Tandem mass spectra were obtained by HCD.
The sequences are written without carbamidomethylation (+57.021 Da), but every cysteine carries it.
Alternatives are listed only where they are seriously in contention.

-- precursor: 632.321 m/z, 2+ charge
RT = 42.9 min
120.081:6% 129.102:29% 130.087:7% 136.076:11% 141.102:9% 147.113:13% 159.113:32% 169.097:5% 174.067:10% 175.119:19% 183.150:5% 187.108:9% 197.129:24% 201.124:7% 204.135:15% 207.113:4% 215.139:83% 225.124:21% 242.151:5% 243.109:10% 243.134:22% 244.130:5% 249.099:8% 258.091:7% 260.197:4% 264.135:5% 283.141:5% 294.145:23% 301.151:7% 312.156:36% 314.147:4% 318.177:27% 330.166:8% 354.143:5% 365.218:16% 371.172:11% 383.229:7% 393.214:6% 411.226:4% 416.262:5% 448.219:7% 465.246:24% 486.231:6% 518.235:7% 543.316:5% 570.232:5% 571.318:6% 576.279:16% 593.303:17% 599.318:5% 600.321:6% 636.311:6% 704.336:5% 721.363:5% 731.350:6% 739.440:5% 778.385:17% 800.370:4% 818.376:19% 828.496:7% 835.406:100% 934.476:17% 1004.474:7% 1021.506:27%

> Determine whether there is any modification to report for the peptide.
None to report.

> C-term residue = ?
K, that is, lysine.

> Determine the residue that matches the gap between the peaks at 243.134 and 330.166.
The distance between the peaks is 87.032, which fits the residue mass of serine (S), 87.032.

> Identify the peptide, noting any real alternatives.
ELSVGGQQFNGK (99%)

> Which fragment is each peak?
- 120.08: imm F
- 129.10: y1-H2O
- 130.09: y1-NH3
- 147.11: y1
- 187.11: y2-NH3
- 201.12: int. LS
- 204.14: y2
- 215.14: a2
- 225.12: b2-H2O
- 243.11: int. GGQ
- 243.13: b2
- 244.13: int. SVG
- 301.15: y3-NH3
- 312.16: b3-H2O
- 314.15: int. GQQ
- 318.18: y3
- 330.17: b3
- 411.23: b4-H2O
- 448.22: y4-NH3
- 465.25: y4
- 518.24: int. QQFN
- 576.28: y5-NH3
- 593.30: y5
- 704.34: y6-NH3
- 721.36: y6
- 778.39: y7
- 818.38: y8-NH3
- 835.41: y8
- 934.48: y9
- 1004.47: y10-NH3
- 1021.51: y10

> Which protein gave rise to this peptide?
Double-stranded RNA-binding protein Staufen homolog 1 (STAU1, O95793), residues 130 to 141.

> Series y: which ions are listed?
y1, y2, y3, y4, y5, y6, y7, y8, y9 and y10.